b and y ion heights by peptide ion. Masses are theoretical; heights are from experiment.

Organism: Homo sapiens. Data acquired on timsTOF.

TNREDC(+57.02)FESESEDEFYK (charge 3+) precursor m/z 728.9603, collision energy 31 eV
526.709 82 b8++
616.269 24 b5
705.291 63 y11++
776.299 63 b6
830.357 58 y6
864.818 68 b14++
917.389 23 y7
923.368 66 b7
1052.410 52 b8
1133.463 100 y9

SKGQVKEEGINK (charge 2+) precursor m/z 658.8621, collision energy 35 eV
401.214 98 b4
500.283 69 b5
628.378 77 b6
689.346 28 y6
757.420 65 b7
817.441 100 y7
916.510 85 y8
943.484 51 b9
1056.568 51 b10
1101.590 62 y10
1170.611 11 b11

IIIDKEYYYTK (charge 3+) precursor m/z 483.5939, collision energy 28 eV
248.160 49 y2
411.224 45 y3
497.748 31 y7++
555.261 79 y8++
574.287 100 y4
611.803 72 y9++
668.345 53 y10++
737.350 97 y5
866.393 8 y6
994.488 24 y7
1109.515 48 y8

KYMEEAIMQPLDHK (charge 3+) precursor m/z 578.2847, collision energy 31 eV
284.172 28 y2
423.206 100 b3
609.336 48 y5
611.286 58 b10++
681.291 39 b5
752.328 60 b6
865.412 31 b7
868.435 25 y7
996.453 64 b8

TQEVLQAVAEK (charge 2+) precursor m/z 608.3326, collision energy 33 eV
230.114 71 b2
276.155 38 y2
347.193 46 y3
359.156 33 b3
446.261 42 y4
458.225 24 b4
517.298 79 y5
645.357 66 y6
699.367 35 b6
758.441 100 y7
770.404 28 b7
857.509 25 y8
986.552 95 y9
1069.552 51 b10

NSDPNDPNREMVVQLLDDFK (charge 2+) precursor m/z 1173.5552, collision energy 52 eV
409.208 38 y3
524.235 42 y4
637.319 76 y5
750.403 84 y6
854.328 98 b8
1703.879 100 y14

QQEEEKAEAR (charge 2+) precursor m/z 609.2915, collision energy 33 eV
246.156 100 y2
375.199 79 y3
386.167 72 b3
446.236 96 y4
574.331 83 y5
703.373 78 y6
832.416 49 y7
961.458 32 y8
972.427 58 b8